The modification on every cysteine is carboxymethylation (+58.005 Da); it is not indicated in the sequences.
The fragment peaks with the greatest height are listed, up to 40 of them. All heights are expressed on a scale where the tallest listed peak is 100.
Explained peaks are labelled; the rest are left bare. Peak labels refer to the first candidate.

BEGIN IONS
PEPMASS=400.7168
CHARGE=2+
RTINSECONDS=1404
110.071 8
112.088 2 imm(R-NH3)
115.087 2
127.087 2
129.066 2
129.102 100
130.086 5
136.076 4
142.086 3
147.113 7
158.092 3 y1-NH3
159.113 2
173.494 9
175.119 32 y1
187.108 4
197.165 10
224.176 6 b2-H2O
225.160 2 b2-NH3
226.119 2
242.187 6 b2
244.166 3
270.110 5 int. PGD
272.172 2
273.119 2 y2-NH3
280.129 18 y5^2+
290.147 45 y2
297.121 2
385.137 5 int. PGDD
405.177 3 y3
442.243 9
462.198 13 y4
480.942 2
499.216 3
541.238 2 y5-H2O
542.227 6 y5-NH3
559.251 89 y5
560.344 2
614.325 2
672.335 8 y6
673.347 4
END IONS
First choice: KLPGDDR (very strong)
Modified residues: none
Chemical formula: C33H57N11O12
Theoretical neutral mass: 799.4188 Da
Backbone bonds with an ion: 6 of 6
Source protein: Afadin (AFDN, P55196)
Organism: Homo sapiens
Neutral mass: 799.419 Da

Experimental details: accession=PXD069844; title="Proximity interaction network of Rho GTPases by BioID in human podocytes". In terms of species, the sample is from Homo sapiens. Experimental condition: material: immortalized podocytes, streptavidin pulldown; treatment: BioID bait Cdc42; genotype: wild type. Digested with trypsin. The peptides were measured on Orbitrap Fusion.